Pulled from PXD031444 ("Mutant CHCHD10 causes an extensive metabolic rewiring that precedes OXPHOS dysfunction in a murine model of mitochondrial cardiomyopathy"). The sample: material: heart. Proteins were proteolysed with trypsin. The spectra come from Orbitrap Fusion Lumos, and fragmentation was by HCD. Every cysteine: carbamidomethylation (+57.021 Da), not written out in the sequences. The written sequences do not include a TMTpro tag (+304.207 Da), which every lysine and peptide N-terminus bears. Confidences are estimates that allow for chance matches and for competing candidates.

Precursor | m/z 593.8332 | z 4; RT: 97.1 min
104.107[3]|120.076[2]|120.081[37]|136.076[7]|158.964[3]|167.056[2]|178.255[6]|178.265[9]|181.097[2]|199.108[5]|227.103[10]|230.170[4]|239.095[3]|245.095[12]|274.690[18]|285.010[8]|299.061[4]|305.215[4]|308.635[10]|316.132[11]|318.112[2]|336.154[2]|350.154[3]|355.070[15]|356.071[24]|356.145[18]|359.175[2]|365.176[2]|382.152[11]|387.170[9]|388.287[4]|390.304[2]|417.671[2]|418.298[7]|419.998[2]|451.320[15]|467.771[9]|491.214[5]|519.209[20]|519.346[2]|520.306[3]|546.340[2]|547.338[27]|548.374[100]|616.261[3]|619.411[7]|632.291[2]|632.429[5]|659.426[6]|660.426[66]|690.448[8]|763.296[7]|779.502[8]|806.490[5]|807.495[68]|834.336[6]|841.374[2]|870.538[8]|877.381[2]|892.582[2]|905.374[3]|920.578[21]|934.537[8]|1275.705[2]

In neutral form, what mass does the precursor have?
The calculation (m/z − 1.00728) × 4 returns 2371.304 Da.

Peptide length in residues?
A total of 15 residues.

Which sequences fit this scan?
LELFLPEEYPM(+15.99)AAPK (confident, 99%)

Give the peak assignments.
y1 451.320, y2 548.374, y2^2 274.690, y3 619.411, y4 690.448, y6 934.537, y6^2 467.771, b1 418.298, b2 547.338, b3 660.426, b4 807.495, b5 920.578, y6-64 870.538, a1 390.304, a2 519.346, a3 632.429, a4 779.502, a5 892.582, internal PE-28 199.108, internal PE 227.103, internal PM(+15.99) 245.095, internal PM(+15.99)A 316.132, internal PEE 356.145, internal PM(+15.99)AA 387.170, internal PEEY 519.209, internal PEEYP 616.261, internal PEEYPM(+15.99) 763.296, Imm-F 120.081, Imm-Y 136.076, cleaved tag 305.215